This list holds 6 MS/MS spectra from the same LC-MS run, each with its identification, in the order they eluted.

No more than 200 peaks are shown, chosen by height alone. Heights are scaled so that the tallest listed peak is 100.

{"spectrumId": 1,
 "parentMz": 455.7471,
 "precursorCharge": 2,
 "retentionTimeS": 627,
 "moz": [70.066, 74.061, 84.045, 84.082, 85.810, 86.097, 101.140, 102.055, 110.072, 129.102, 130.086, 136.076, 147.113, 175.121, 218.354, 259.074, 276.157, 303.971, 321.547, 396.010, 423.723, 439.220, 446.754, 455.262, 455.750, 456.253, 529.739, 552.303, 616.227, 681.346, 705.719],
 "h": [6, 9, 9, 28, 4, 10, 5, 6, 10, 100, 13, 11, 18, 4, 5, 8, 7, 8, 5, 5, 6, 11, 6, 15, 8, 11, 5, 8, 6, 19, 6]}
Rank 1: TKELYEK, probability 99%
Modified residues: none | Order not fixed by the main ion series: T1-K2
Fragment matches:
147.113 y1
276.157 y2
439.220 y3
552.303 y4
681.346 y5
129.102 y1-H2O
130.086 y1-NH3
74.061 a1
455.750 precursor²⁺
84.045 imm. E-H2O
84.082 imm. K-NH3
86.097 imm. L/I
102.055 imm. E
136.076 imm. Y

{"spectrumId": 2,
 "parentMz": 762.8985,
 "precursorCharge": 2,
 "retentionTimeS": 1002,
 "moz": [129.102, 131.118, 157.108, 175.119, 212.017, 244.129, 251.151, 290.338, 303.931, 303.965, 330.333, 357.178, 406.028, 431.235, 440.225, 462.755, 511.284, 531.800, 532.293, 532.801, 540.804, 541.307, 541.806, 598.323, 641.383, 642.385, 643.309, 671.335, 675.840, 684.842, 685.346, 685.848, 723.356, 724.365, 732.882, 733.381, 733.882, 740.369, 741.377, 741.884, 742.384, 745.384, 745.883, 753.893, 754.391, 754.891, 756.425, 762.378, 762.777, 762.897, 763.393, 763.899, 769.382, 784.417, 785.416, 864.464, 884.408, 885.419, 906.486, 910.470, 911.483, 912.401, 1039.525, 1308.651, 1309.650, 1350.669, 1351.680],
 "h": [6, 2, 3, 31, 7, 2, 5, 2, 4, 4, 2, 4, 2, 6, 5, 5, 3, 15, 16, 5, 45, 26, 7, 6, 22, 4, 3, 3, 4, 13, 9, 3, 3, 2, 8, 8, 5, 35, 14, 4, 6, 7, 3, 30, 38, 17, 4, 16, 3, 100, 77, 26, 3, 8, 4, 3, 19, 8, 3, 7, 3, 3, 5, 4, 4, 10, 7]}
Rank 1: ISEDPARDGPGVRR, probability 90%
Modified residues: none | Order not fixed by the main ion series: I1-E3, P5-R7, G9-R13
Fragment matches:
175.119 y1
641.383 y6
540.804 y10²⁺
598.323 y11²⁺
769.382 b7
884.408 b8
1350.669 b13
675.840 b13²⁺
157.108 y1-H2O
531.800 y10-H2O²⁺
532.293 y10-NH3²⁺
753.893 precursor-H2O²⁺
754.391 precursor-NH3²⁺
762.897 precursor²⁺
440.225 DPAR internal
541.307 y10²⁺ isotope
541.806 y10²⁺ 2nd isotope
642.385 y6 isotope
754.891 precursor-NH3²⁺ isotope
763.393 precursor²⁺ isotope
763.899 precursor²⁺ 2nd isotope
885.419 b8 isotope
1351.680 b13 isotope

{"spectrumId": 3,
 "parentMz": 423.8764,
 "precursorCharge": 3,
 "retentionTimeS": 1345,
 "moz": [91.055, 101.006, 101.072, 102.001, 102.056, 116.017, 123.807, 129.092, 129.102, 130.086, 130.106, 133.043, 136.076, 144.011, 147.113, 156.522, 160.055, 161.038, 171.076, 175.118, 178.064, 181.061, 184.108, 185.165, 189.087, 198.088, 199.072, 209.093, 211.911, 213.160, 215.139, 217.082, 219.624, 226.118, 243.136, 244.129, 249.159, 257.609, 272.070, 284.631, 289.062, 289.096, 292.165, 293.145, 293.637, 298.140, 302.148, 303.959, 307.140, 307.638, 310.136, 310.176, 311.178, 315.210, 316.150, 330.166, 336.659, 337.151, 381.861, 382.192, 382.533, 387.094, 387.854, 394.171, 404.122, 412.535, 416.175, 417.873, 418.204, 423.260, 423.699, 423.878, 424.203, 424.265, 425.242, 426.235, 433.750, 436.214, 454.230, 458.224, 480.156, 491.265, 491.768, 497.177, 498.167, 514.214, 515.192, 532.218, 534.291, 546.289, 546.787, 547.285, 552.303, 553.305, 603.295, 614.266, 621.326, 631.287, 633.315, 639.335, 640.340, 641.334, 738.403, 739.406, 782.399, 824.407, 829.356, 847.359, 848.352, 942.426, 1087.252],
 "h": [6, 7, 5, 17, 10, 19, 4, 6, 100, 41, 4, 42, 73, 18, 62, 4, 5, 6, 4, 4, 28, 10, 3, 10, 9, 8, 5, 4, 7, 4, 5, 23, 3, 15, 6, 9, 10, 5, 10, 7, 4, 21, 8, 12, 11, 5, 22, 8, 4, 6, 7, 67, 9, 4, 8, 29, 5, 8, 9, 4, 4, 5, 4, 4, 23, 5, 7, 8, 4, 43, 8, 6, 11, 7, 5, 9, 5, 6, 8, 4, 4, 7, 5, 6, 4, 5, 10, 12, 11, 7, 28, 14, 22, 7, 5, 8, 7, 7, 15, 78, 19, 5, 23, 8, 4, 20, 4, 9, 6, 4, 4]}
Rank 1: C(cam)QDKVSELYK, probability 99%
Modified residues: carbamidomethylation on C1 | Order not fixed by the main ion series: C1-Q2
Fragment matches:
147.113 y1
310.176 y2
552.303 y4
639.335 y5
738.403 y6
433.750 y7²⁺
491.265 y8²⁺
289.096 b2
404.122 b3
532.218 b4
631.287 b5
316.150 b5²⁺
847.359 b7
129.102 y1-H2O
130.086 y1-NH3
292.165 y2-H2O
534.291 y4-H2O
621.326 y5-H2O
546.289 y9-H2O²⁺
546.787 y9-NH3²⁺
272.070 b2-NH3
387.094 b3-NH3
515.192 b4-NH3
257.609 b4-H2O²⁺
614.266 b5-NH3
307.140 b5-H2O²⁺
829.356 b7-H2O
942.426 b8-H2O
133.043 a1
603.295 a5
417.873 precursor-H2O³⁺
423.878 precursor³⁺
189.087 SE-CO internal
199.072 SE-H2O internal
215.139 EL-CO internal
217.082 SE internal
243.136 EL internal
244.129 DK internal
330.166 SEL internal
101.072 imm. Q
102.056 imm. E
136.076 imm. Y
130.106 y1-H2O isotope
311.178 y2 isotope
418.204 precursor-H2O³⁺ isotope
491.768 y8²⁺ isotope
547.285 y9-NH3²⁺ isotope
553.305 y4 isotope
640.340 y5 isotope
739.406 y6 isotope

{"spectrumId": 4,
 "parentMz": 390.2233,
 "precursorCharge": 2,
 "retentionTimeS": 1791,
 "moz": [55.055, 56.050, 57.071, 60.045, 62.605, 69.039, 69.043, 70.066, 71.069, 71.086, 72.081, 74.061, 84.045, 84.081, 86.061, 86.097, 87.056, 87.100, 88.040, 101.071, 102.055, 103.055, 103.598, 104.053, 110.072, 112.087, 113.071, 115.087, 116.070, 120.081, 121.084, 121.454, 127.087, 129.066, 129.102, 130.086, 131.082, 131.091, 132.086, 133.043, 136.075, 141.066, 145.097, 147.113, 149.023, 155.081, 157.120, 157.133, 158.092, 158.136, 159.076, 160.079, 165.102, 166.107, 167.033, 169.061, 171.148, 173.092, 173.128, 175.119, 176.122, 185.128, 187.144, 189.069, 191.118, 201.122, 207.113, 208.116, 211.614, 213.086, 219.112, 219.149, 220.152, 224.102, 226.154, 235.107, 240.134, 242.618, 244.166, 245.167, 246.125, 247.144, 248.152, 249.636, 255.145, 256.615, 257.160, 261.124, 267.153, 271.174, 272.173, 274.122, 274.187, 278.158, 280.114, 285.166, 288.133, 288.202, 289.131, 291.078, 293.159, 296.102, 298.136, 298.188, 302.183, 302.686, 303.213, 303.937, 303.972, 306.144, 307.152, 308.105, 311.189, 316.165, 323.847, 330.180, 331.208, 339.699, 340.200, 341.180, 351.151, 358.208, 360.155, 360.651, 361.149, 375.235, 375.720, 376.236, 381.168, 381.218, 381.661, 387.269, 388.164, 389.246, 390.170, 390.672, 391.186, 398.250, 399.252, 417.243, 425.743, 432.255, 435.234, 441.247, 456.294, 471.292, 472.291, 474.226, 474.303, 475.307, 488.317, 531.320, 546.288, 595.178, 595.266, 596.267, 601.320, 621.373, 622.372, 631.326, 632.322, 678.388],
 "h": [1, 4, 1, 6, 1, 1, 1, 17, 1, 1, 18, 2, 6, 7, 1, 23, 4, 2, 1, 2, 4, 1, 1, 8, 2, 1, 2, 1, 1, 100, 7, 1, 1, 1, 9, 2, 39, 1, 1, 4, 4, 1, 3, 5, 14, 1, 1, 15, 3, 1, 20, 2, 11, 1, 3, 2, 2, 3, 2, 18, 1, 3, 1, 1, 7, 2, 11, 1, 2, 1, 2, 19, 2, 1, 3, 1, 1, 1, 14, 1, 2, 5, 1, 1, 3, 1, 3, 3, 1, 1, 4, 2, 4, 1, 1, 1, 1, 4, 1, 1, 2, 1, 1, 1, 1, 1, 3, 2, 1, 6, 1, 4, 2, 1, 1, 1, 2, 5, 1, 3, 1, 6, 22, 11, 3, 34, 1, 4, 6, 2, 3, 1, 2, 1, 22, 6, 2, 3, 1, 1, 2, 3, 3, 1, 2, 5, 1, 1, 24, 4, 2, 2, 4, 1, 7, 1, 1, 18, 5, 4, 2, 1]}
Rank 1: SAFVTVR, probability 99%
Modified residues: none | Order not fixed by the main ion series: S1-A2
Fragment matches:
175.119 y1
274.187 y2
375.235 y3
474.303 y4
621.373 y5
311.189 y5²⁺
159.076 b2
306.144 b3
158.092 y1-NH3
257.160 y2-NH3
358.208 y3-NH3
456.294 y4-H2O
302.183 y5-H2O²⁺
141.066 b2-H2O
288.133 b3-H2O
60.045 a1
131.082 a2
381.218 precursor-H2O²⁺
173.128 VT-CO internal
191.118 AF-CO internal
201.122 VT internal
219.112 AF internal
219.149 FV-CO internal
247.144 FV internal
72.081 imm. V
74.061 imm. T
112.087 imm. R-NH3
120.081 imm. F
121.084 imm. F isotope
132.086 a2 isotope
160.079 b2 isotope
176.122 y1 isotope
220.152 FV-CO internal isotope
302.686 y5-H2O²⁺ isotope
376.236 y3 isotope
475.307 y4 isotope
622.372 y5 isotope

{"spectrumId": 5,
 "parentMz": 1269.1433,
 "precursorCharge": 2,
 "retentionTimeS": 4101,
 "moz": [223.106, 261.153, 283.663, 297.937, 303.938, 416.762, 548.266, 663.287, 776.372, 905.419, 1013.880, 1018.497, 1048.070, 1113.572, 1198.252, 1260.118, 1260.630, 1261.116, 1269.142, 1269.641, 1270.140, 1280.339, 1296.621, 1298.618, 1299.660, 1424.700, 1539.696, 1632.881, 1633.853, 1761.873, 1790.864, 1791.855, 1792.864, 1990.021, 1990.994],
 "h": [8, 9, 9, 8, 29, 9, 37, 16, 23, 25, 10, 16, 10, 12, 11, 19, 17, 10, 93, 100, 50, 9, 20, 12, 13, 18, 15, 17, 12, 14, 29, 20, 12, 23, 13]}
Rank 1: LSVVDQEKVDKFMIELDGTENK, probability 90%
Modified residues: none | Order not fixed by the main ion series: L1-D10, F12-M13, G18-E20, N21-K22
Fragment matches:
261.153 y2
548.266 y5
663.287 y6
776.372 y7
905.419 y8
1018.497 y9
1296.621 y11
1424.700 y12
1113.572 b10
1632.881 b14
1761.873 b15
1990.021 b17
1260.118 precursor-H2O²⁺
1269.142 precursor²⁺
1260.630 precursor-H2O²⁺ isotope
1269.641 precursor²⁺ isotope
1270.140 precursor²⁺ 2nd isotope

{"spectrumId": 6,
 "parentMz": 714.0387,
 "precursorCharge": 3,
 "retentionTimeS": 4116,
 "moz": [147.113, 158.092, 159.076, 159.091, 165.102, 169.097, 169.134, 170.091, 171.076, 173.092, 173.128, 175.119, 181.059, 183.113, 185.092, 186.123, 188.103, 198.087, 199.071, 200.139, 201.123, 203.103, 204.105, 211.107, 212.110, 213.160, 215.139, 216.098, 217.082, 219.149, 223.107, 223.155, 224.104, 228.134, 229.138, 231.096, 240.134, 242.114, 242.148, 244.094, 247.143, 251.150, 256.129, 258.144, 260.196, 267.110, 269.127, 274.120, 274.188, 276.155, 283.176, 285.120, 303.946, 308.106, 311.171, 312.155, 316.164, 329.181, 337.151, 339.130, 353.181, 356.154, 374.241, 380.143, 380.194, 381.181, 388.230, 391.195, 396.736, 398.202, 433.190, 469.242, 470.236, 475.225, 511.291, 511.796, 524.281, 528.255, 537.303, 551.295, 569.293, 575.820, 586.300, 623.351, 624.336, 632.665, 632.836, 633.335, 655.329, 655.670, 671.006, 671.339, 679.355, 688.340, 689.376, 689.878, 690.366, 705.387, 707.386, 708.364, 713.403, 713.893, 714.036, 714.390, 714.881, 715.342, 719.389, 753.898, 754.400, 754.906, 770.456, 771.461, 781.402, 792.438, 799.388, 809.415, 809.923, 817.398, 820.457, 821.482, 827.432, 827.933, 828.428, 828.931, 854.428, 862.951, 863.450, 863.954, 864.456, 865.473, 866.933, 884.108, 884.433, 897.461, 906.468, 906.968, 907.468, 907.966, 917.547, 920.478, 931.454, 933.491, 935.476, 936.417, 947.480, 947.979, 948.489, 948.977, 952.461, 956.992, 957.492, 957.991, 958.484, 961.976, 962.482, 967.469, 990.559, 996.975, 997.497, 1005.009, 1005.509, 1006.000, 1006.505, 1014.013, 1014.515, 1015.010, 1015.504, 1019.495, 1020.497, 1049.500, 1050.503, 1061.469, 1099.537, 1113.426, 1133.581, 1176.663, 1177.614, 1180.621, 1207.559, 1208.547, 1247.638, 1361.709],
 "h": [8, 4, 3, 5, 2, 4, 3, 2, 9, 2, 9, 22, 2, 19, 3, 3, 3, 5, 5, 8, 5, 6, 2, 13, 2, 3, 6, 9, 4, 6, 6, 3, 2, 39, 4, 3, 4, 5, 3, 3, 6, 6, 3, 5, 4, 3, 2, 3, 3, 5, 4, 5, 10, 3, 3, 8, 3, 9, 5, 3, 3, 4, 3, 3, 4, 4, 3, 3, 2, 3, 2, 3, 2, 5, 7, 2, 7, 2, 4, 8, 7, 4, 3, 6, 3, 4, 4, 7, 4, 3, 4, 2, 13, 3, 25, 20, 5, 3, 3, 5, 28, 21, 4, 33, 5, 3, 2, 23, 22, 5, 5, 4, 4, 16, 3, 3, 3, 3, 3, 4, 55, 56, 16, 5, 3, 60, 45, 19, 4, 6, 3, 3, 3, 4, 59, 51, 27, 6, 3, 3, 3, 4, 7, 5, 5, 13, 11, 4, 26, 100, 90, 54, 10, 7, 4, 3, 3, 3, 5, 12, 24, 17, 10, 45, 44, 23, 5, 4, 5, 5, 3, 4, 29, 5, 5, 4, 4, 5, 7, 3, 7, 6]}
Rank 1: INTSAFELNEREIVSYVR, probability 99%
Modified residues: none | Order not fixed by the main ion series: E12-I13, S15-Y16
Fragment matches:
175.119 y1
274.188 y2
524.281 y4
623.351 y5
865.473 y7
511.291 y8²⁺
575.820 y9²⁺
632.836 y10²⁺
689.376 y11²⁺
753.898 y12²⁺
827.432 y13²⁺
862.951 y14²⁺
906.468 y15²⁺
956.992 y16²⁺
1014.013 y17²⁺
228.134 b2
329.181 b3
158.092 y1-NH3
1133.581 y9-NH3
1247.638 y10-NH3
854.428 y14-NH3²⁺
897.461 y15-H2O²⁺
947.979 y16-H2O²⁺
1005.009 y17-H2O²⁺
1005.509 y17-NH3²⁺
211.107 b2-NH3
311.171 b3-H2O
312.155 b3-NH3
398.202 b4-H2O
469.242 b5-H2O
200.139 a2
708.364 precursor-NH3³⁺
714.036 precursor³⁺
159.076 SA internal
188.103 NT-CO internal
198.087 NT-H2O internal
213.160 IV internal
216.098 NT internal
244.094 NE internal
212.110 b2-NH3 isotope
229.138 b2 isotope
511.796 y8²⁺ isotope
689.878 y11²⁺ isotope
754.400 y12²⁺ isotope
754.906 y12²⁺ 2nd isotope
827.933 y13²⁺ isotope
828.428 y13²⁺ 2nd isotope
828.931 y13²⁺ 3rd isotope
863.450 y14²⁺ isotope
863.954 y14²⁺ 2nd isotope
864.456 y14²⁺ 3rd isotope
906.968 y15²⁺ isotope
907.468 y15²⁺ 2nd isotope
907.966 y15²⁺ 3rd isotope
957.492 y16²⁺ isotope
957.991 y16²⁺ 2nd isotope
958.484 y16²⁺ 3rd isotope
1014.515 y17²⁺ isotope
1015.010 y17²⁺ 2nd isotope
1015.504 y17²⁺ 3rd isotope
Probable second peptide in the scan: ESIFC(cam)IQYNVR (2+, m/z 714.85): b2 217.082, y3 388.230, y4 551.295, y5 679.355, y6 792.438, y7 952.461, y8 1099.537

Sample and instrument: Taxon: Mus musculus. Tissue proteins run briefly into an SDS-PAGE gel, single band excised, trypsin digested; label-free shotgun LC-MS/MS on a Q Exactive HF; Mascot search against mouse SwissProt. The digestion used trypsin. Instrument: Q Exactive HF, HCD.